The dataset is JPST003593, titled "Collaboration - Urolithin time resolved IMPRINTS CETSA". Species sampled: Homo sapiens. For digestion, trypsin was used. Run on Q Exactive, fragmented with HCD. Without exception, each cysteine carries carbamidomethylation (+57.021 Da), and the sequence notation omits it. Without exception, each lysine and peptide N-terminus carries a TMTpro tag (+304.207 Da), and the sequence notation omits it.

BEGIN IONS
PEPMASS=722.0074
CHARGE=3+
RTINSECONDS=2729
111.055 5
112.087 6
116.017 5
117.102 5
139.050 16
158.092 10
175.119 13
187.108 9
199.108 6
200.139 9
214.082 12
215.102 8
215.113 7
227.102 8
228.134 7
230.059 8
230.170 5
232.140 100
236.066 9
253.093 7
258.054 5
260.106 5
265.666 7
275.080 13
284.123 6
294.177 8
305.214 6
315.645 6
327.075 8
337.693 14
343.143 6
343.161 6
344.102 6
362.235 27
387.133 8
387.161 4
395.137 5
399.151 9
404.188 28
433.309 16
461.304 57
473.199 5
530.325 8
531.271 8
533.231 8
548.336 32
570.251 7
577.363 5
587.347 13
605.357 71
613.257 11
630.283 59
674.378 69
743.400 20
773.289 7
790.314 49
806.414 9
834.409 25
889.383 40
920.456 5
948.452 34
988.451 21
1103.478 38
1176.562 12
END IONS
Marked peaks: 175.119 = y1, 232.140 = y2, 404.188 = y4, 533.231 = y5, 630.283 = y6, 315.645 = y6^2, 790.314 = y7, 889.383 = y8, 988.451 = y9, 1103.478 = y10, 362.235 = b1, 461.304 = b2, 548.336 = b3, 605.357 = b4, 674.378 = b5, 834.409 = b6, 948.452 = b7, 1176.562 = b9, 158.092 = y1-NH3, 215.113 = y2-NH3, 387.161 = y4-NH3, 613.257 = y6-NH3, 773.289 = y7-NH3, 530.325 = b3-H2O, 587.347 = b4-H2O, 433.309 = a2, 577.363 = a4, 806.414 = a6, 920.456 = a7, 187.108 = internal VS, 199.108 = internal PE-CO, 200.139 = internal NI-CO, 214.082 = internal SGS[-18.0106], 215.102 = internal DV, 227.102 = internal PE, 228.134 = internal NI, 230.059 = internal S[-18.0106]C, 260.106 = internal VC, 275.080 = internal CN, 284.123 = internal PEG, 343.161 = internal NID, 344.102 = internal S[-18.0106]CN, 387.133 = internal CPE, 399.151 = internal PEGD, 112.087 = immonium R-NH3, 305.214 = intact tag
Proposed sequence: GVSGS[-18.0106]CNIDVVCPEGDGR (medium, 80%); alternatively GVS[-18.0106]GSCNIDVVCPEGDGR (very low, 5%)
Protein match: Protease 1 (P15636); Species: Achromobacter lyticus; Neutral mass: 2163.000 Da